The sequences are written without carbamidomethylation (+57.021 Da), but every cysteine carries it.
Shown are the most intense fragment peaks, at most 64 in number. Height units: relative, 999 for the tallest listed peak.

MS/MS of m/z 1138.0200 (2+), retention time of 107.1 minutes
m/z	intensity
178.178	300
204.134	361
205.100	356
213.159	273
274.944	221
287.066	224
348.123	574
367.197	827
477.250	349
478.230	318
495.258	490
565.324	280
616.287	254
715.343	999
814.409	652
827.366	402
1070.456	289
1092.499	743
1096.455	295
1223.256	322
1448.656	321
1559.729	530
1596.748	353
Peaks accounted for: y2 +GK at 204.134; y3 +Y at 367.197; y4 +Q at 495.258; y6 +GY at 715.343; y7 +V at 814.409; y9 +YD at 1092.499; y12 +DQI at 1448.656; b3 +TMD at 348.123; b7 at 827.366; b9 +DQ at 1070.456; y4-NH3 at 478.230; a2 at 205.100
What it could be: {"TMDFGKFDQIYDVGYQYGK": "99%"}
Mods: none | Error: -2.1 ppm | Bond coverage: 9 of 18 | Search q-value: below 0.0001 | Protein match: Patatin-like phospholipase domain-containing protein 6 (PNPLA6, Q8IY17) | Residues: 1233-1251 | Measured neutral mass: 2274.025 Da | Order taken from the database: T1-D3, F4-F7, D8-Q9, Y11-D12, G14-Y15, G18-K19

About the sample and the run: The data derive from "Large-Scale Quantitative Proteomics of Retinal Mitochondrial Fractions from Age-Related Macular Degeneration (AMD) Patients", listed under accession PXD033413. Sampled organism(s): Homo sapiens. Sample conditions: material: retinal pigment epithelium, organelle-enriched fraction; clinical group: early AMD (Minnesota Grading System stage 2). The protein sample was treated with trypsin for digestion. Source instrument: Orbitrap Fusion Lumos.